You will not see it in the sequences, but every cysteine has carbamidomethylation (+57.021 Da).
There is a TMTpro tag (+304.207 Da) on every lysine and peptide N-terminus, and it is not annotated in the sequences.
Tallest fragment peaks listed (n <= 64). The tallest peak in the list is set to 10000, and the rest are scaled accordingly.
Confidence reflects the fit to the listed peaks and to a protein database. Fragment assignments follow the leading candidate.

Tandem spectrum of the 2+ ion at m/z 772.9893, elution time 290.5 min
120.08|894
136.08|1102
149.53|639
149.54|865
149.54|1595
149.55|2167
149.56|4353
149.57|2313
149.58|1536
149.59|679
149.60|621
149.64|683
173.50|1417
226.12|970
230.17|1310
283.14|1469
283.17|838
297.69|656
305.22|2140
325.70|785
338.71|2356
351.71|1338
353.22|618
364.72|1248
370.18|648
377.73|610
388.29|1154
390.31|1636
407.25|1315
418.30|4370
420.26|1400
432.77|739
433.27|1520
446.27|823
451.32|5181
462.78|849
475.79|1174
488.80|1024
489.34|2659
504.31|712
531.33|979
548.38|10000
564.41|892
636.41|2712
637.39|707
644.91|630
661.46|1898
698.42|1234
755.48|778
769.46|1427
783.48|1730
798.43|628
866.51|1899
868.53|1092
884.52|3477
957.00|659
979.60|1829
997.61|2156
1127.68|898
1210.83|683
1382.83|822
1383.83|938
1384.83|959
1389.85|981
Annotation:
ion	m/z
y1 +K	451.32
y2 +P	548.38
y3 +L	661.46
y7	1127.68
b1 +I	418.30
b2 +A	489.34
b3 +F	636.41
b4 +F	783.48
b5 +T	884.52
b6 +L	997.61
b5-18	866.51
b6-18	979.60
a1	390.31
a4	755.48
imm F	120.08
intact tag	305.22
Interpretation: IAFFTLPK (confidence 99%)
Mods: only the fixed ones
Chemical formula: C64[13C]14H123N11[15N]4O16
Calculated monoisotopic mass: 1543.9623 Da
Precursor error: +1.1 ppm
Explained intensity: 45%
Bonds covered: 7 of 7
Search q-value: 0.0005
Taxon: Mus musculus
Stretches of unproven order: none
Probably co-isolated: FFVAVPGQVISPQSSSGGADLTADK (4+, m/z 772.42): y3 637.39, b3 698.42, b4 769.46, b5 868.53

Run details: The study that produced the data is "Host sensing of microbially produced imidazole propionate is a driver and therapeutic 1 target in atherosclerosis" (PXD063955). Material from Mus musculus was analysed. Proteolytic enzyme: trypsin. The fragmentation method was HCD, and the measurements were made on Orbitrap Fusion.